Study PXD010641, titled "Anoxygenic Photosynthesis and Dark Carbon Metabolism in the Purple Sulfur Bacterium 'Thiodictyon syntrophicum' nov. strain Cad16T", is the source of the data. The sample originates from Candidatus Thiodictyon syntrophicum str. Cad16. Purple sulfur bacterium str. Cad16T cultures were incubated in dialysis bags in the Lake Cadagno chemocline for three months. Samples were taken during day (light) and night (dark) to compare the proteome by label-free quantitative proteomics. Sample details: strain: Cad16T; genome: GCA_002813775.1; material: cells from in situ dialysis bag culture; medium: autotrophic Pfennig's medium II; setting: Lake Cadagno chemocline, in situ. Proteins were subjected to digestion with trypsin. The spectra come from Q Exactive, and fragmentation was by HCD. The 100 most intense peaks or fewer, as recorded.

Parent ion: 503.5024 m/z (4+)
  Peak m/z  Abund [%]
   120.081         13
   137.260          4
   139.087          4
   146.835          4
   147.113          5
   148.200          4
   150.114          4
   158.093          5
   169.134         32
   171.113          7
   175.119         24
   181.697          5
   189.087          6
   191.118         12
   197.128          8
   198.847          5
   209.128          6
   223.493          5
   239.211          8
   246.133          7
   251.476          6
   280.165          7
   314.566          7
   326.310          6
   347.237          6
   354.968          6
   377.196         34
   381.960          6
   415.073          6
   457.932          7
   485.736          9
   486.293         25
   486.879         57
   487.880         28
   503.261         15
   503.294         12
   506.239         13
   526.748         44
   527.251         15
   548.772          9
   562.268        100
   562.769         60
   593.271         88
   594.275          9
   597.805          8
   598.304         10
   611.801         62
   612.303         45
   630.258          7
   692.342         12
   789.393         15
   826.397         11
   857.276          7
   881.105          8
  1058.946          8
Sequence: FAAQHRDPEAVPVSEAMR
Match confidence: 99%
Modified residues: none
Formula: C86H135N27O27S
Precursor error: +3.2 ppm
Intensity explained: 65%
Backbone bonds with an ion: 9 of 17
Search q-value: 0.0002
Organism: Candidatus Thiodictyon
Order not fixed by the main ion series: F1-D7, P8-E9, A16-M17
Fragment annotation:
120.081: F immonium
158.093: y1-NH3
169.134: internal VP-CO
171.113: internal AV
175.119: y1
191.118: a2
197.128: internal VP
377.196: y3
506.239: y4
526.748: b9 2+
527.251: b9 2+ isotope
562.268: b10 2+
562.769: b10 2+ isotope
593.271: y5
594.275: y5 isotope
611.801: b11 2+
612.303: b11 2+ isotope
692.342: y6
789.393: y7
826.397: b7